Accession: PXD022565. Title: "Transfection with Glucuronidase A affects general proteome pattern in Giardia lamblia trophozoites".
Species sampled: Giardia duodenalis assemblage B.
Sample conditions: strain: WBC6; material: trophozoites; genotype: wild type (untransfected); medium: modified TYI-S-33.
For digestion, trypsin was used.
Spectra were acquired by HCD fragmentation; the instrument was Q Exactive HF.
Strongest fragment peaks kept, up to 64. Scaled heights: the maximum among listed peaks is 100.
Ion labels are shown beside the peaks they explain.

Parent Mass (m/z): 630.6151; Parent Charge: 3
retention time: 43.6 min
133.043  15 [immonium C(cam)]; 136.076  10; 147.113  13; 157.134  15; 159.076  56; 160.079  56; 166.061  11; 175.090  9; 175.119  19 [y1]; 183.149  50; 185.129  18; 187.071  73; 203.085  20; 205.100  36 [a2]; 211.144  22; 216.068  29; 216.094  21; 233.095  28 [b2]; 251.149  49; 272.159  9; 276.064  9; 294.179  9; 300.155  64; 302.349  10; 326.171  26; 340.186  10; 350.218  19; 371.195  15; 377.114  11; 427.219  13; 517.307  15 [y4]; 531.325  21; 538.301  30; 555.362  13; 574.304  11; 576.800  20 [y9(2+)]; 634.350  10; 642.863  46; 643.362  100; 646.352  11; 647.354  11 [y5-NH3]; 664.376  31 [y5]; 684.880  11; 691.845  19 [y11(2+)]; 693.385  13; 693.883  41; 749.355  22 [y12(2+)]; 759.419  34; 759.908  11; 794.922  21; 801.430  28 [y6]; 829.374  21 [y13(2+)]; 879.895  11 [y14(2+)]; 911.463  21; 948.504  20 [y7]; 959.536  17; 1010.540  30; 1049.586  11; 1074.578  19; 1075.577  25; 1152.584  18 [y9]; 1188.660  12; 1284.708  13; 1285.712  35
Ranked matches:
- MTC(+57.02)DTEGFFHFTQIR: 70%
- MTC(+57.02)DTEGFFHFTQLR: 30%
Leucine and isoleucine cannot be told apart here.
Measured neutral mass: 1888.823 Da
Looks chimeric with: DALAMTPIDTVLDKQQK (3+, m/z 629.67): y1 147.113, b2 187.071, b3 300.155, b4 371.195, y4 531.325, y5 646.352, y9 1074.578, y11 1284.708